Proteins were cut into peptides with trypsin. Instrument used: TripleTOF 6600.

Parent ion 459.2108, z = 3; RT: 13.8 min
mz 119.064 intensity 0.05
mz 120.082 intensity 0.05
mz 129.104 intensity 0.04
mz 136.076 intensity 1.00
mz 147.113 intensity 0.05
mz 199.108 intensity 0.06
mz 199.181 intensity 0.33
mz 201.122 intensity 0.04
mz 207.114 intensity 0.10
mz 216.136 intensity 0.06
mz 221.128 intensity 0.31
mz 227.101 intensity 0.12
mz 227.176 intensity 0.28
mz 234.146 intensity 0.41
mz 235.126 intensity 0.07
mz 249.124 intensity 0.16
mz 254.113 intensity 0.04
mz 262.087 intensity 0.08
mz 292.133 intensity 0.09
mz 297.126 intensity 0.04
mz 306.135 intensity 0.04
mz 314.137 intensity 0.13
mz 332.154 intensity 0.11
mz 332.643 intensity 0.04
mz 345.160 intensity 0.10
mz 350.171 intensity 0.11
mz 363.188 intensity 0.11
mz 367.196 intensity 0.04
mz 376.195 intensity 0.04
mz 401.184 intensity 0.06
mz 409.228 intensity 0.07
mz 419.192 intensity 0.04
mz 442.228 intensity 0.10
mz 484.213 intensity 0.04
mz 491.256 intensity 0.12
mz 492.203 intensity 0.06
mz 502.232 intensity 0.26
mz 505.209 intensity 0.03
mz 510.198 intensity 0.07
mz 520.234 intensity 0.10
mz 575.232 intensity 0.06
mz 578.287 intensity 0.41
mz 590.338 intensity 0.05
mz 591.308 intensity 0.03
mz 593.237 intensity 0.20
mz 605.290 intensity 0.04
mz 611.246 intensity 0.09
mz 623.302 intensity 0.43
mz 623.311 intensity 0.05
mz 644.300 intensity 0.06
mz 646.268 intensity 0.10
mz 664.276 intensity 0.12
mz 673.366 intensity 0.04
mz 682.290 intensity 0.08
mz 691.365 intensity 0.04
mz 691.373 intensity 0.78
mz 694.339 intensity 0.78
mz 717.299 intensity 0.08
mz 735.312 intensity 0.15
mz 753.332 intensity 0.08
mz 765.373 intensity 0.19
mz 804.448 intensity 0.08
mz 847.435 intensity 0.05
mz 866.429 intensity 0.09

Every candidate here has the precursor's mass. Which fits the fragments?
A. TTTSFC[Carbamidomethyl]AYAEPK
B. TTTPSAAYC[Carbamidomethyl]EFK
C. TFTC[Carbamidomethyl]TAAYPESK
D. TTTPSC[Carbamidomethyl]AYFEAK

The answer is C, TFTC[Carbamidomethyl]TAAYPESK. Matched b and y ion counts: 1 for A, 2 for B, 13 for C and 1 for D.

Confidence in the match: 0.99
Peak labels:
F immonium: 120.08
y1-H2O: 129.10
Y immonium: 136.08
y1: 147.11
int. PE-CO: 199.11
y2-H2O: 216.14
a2: 221.13
int. PE: 227.10
y2: 234.15
b2: 249.12
int. TC[Carbamidomethyl]: 262.09
int. PES: 314.14
b3-H2O: 332.15
b3: 350.17
y3: 363.19
y4-H2O: 442.23
y9-NH3^2: 505.21
b4: 510.20
b5-H2O: 593.24
y5-H2O: 605.29
b5: 611.25
y5: 623.30
b6-H2O: 664.28
b6: 682.29
y6: 694.34
b7-H2O: 735.31
b7: 753.33
y7: 765.37
y8: 866.43